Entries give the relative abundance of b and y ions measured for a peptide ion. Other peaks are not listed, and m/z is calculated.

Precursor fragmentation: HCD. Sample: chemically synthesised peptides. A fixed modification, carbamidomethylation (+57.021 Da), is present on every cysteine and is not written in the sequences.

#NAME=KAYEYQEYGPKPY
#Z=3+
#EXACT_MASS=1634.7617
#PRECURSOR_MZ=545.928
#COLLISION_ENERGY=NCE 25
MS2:
(561.303,100.0) [y5],
(724.366,71.0) [y6],
(912.410,66.6) [b7],
(655.309,49.5) [b5],
(504.282,43.0) [y4],
(279.134,41.5) [y2],
(492.245,38.1) [b4],
(853.409,35.4) [y7],
(783.367,35.1) [b6],
(362.687,27.7) [y6++],
(456.709,19.9) [b7++],
(392.187,17.7) [b6++],
(363.203,14.3) [b3],
(281.155,14.0) [y5++],
(252.644,10.1) [y4++],
(182.081,9.4) [y1],
(407.229,6.9) [y3],
(679.325,6.3) [b11++],
(637.290,5.9) [y10++],
(1075.473,4.5) [b8],
(566.751,4.0) [b9++],
(200.139,3.8) [b2],
(1132.495,3.5) [b9],
(538.240,3.1) [b8++],
(727.851,2.9) [b12++],
(328.158,2.7) [b5++],
(491.237,2.3) [y8++],
(572.769,2.0) [y9++],
(754.341,1.7) [y12++],
(427.208,1.4) [y7++],
(718.822,1.2) [y11++]
END

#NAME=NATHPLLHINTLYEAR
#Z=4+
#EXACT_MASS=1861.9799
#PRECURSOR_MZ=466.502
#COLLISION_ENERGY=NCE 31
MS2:
(538.262,100.0) [y4],
(375.199,44.5) [y3],
(246.156,42.0) [y2],
(720.404,16.8) [y12++],
(175.119,14.7) [y1],
(866.437,13.5) [y7],
(556.304,8.6) [b10++],
(979.521,7.6) [y8],
(269.635,7.5) [y4++],
(442.741,7.2) [b8++],
(651.346,6.7) [y5],
(752.394,6.6) [y6],
(558.793,6.5) [y9++],
(606.828,5.3) [b11++],
(499.283,5.3) [b9++],
(747.415,4.7) [b7],
(1116.580,3.9) [y9],
(521.247,3.5) [b5],
(615.336,3.3) [y10++],
(186.087,3.1) [b2],
(884.474,3.0) [b8],
(526.291,2.5) [y13+++],
(671.878,1.6) [y11++],
(424.194,1.5) [b4],
(634.331,1.0) [b6]
END

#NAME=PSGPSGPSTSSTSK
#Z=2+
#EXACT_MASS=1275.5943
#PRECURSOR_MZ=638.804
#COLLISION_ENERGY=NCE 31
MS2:
(546.762,100.0) [y12++],
(1092.517,73.3) [y12],
(794.389,73.1) [y8],
(1179.549,67.1) [y13],
(185.092,61.6) [b2],
(518.251,56.1) [y11++],
(851.411,53.0) [y9],
(242.114,48.4) [b3],
(1035.495,45.7) [y11],
(590.278,38.2) [y13++],
(938.443,33.5) [y10],
(509.257,23.1) [y5],
(234.145,16.3) [y2],
(147.113,12.9) [y1],
(426.198,9.2) [b5],
(483.220,9.1) [b6],
(422.225,8.7) [y4],
(335.193,8.3) [y3],
(580.273,8.0) [b7],
(610.304,7.5) [y6]
END

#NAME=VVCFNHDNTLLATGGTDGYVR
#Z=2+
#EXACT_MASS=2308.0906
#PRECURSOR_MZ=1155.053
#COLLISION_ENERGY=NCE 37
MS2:
(494.272,100.0) [y4],
(175.119,50.3) [y1],
(996.474,42.6) [y10],
(1109.559,35.5) [y11],
(925.437,29.1) [y9],
(359.175,25.5) [b3],
(1222.643,16.7) [y12],
(1437.733,15.0) [y14],
(824.390,14.6) [y8],
(1323.690,14.0) [y13],
(199.144,10.0) [b2],
(872.372,9.8) [b7],
(1689.819,8.2) [y16],
(767.368,7.2) [y7],
(609.299,7.2) [y5],
(1200.547,6.8) [b10]
END

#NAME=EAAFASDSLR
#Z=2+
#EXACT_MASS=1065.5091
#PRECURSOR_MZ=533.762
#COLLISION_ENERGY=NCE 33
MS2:
(648.331,100.0) [y6],
(577.294,64.3) [y5],
(795.400,41.8) [y7],
(866.437,29.5) [y8],
(201.087,24.4) [b2],
(375.235,22.4) [y3],
(272.124,14.7) [b3],
(490.262,11.2) [y4],
(175.119,7.2) [y1],
(398.203,2.7) [y7++],
(937.474,2.3) [y9],
(288.203,1.8) [y2],
(419.193,1.7) [b4],
(324.669,0.5) [y6++],
(289.151,0.3) [y5++]
END

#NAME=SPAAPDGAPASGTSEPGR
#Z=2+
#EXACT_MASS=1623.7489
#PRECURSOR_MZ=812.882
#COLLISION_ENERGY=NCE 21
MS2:
(1298.597,100.0) [y14],
(327.166,98.7) [b4],
(649.802,80.6) [y14++],
(958.459,56.9) [y10],
(667.305,36.7) [b8],
(685.321,31.9) [y15++],
(256.129,20.9) [b3],
(329.193,18.8) [y3],
(720.839,11.9) [y16++],
(1086.517,11.3) [y12],
(1296.570,11.0) [b15],
(539.246,10.2) [b6],
(790.369,6.0) [y8],
(769.366,5.7) [y17++],
(185.092,4.4) [b2],
(596.267,3.4) [b7],
(1201.544,3.2) [y13],
(703.337,3.2) [y7],
(1369.634,2.8) [y15],
(424.219,2.6) [b5],
(1029.496,2.2) [y11],
(646.315,2.2) [y6],
(545.268,2.0) [y5],
(1440.671,2.0) [y16],
(458.236,1.7) [y4],
(861.406,1.6) [y9]
END

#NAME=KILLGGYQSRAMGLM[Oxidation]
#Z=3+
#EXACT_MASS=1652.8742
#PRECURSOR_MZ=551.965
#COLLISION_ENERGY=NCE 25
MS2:
(744.921,100.0) [b14++],
(166.053,68.4) [y1],
(688.379,27.7) [b13++],
(659.869,20.5) [b12++],
(336.159,9.1) [y3],
(781.370,7.1) [y7],
(279.137,5.4) [y2],
(594.348,5.3) [b11++],
(582.397,4.5) [b6],
(558.830,3.6) [b10++],
(468.354,2.6) [b4],
(467.199,2.5) [y4],
(909.428,2.3) [y8],
(242.186,1.7) [b2],
(694.337,1.6) [y6],
(355.270,1.6) [b3],
(455.218,1.4) [y8++],
(437.263,1.4) [b8++],
(706.855,1.4) [y13++],
(525.376,1.1) [b5],
(650.313,1.1) [y12++],
(538.236,1.0) [y5],
(391.188,0.8) [y7++],
(873.519,0.7) [b8],
(763.397,0.6) [y14++],
(593.771,0.5) [y11++],
(536.749,0.5) [y9++]
END

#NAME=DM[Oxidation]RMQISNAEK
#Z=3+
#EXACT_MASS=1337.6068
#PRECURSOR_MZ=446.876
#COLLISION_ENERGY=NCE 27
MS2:
(548.267,100.0) [y5],
(661.352,39.4) [y6],
(678.270,36.8) [b5],
(538.779,23.2) [y9++],
(461.235,20.9) [y4],
(339.639,19.1) [b5++],
(419.171,17.6) [b3],
(550.211,15.0) [b4],
(347.193,10.9) [y3],
(147.113,10.6) [y1],
(276.155,8.0) [y2],
(210.089,7.2) [b3++],
(612.297,5.9) [y10++],
(789.410,5.4) [y7],
(274.637,4.5) [y5++],
(396.181,2.9) [b6++],
(331.179,2.8) [y6++],
(791.354,2.8) [b6],
(263.070,2.5) [b2],
(439.697,2.2) [b7++],
(275.609,1.9) [b4++],
(532.237,1.6) [b9++],
(395.209,1.1) [y7++],
(496.718,1.0) [b8++],
(920.451,1.0) [y8]
END

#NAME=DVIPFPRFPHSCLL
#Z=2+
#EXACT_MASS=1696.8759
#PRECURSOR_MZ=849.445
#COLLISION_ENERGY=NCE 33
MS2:
(215.103,100.0) [b2],
(1370.704,68.4) [y11],
(685.856,67.1) [y11++],
(1126.583,35.2) [y9],
(328.187,15.8) [b3],
(742.398,14.9) [y12++],
(1206.642,9.0) [b10],
(727.356,8.8) [b12++],
(726.360,8.4) [y6],
(1273.651,7.5) [y10],
(629.308,7.5) [y5],
(637.329,6.8) [y10++],
(245.186,6.3) [y2],
(425.239,5.9) [b4],
(972.530,5.2) [b8],
(405.217,5.0) [y3],
(492.249,4.4) [y4],
(647.341,4.0) [b11++],
(603.825,3.9) [b10++],
(783.898,3.9) [b13++],
(825.462,3.2) [b7],
(132.102,2.9) [y1],
(873.429,2.4) [y7],
(1293.674,1.9) [b11]
END

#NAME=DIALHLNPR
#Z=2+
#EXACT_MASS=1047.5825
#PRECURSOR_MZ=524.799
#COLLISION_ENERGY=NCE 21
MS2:
(410.743,100.0) [y7++],
(636.358,76.3) [y5],
(300.155,58.6) [b3],
(499.299,45.0) [y4],
(467.285,42.2) [y8++],
(375.224,33.5) [y6++],
(550.298,28.1) [b5],
(386.215,26.3) [y3],
(229.118,23.1) [b2],
(318.682,22.7) [y5++],
(820.479,22.4) [y7],
(749.442,20.7) [y6],
(663.382,18.9) [b6],
(272.172,17.2) [y2],
(413.239,15.3) [b4],
(777.425,13.1) [b7],
(175.119,1.6) [y1],
(874.478,0.8) [b8]
END

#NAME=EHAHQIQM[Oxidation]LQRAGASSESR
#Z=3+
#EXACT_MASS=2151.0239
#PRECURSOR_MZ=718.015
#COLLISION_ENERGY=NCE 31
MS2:
(718.849,100.0) [y13++],
(267.109,88.3) [b2],
(907.950,87.7) [y16++],
(943.469,82.0) [y17++],
(262.151,73.0) [y2],
(839.420,59.7) [y15++],
(338.146,55.0) [b3],
(775.391,36.3) [y14++],
(175.119,24.0) [y1],
(945.947,17.6) [b17++],
(603.263,12.3) [b5],
(716.347,11.2) [b6],
(693.316,11.2) [y7],
(475.205,11.0) [b4],
(654.820,8.5) [y12++]
END

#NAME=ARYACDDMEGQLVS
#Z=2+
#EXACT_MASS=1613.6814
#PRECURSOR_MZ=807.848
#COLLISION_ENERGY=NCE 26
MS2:
(649.250,100.0) [b11++],
(705.792,91.7) [b12++],
(1297.494,78.4) [b11],
(556.710,36.4) [b9++],
(1112.414,26.6) [b9],
(1410.578,26.5) [b12],
(983.371,24.8) [b8],
(205.118,20.1) [y2],
(852.331,17.7) [b7],
(755.327,13.9) [b13++],
(585.221,12.0) [b10++],
(1169.435,12.0) [b10],
(492.189,9.1) [b8++],
(737.304,8.9) [b6],
(622.277,7.8) [b5],
(318.202,4.8) [y3],
(462.246,4.7) [b4],
(228.146,4.5) [b2],
(391.209,3.9) [b3]
END

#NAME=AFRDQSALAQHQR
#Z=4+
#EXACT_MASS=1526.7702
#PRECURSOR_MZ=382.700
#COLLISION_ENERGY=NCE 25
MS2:
(486.252,100.0) [y12+++],
(376.712,63.0) [y6++],
(639.332,55.6) [y5],
(320.170,47.6) [y5++],
(440.236,45.3) [y3],
(437.229,44.8) [y11+++],
(568.295,43.6) [y4],
(412.230,33.5) [y7++],
(175.119,30.2) [y1],
(303.178,28.6) [y2],
(455.746,25.8) [y8++],
(705.331,25.1) [b6],
(490.241,18.9) [b4],
(220.622,13.0) [y3++],
(618.299,12.0) [b5],
(752.416,11.4) [y6],
(219.113,7.7) [b2],
(284.651,7.5) [y4++],
(245.624,5.1) [b4++],
(445.230,4.9) [b8++],
(889.453,3.6) [b8],
(375.214,3.5) [b3]
END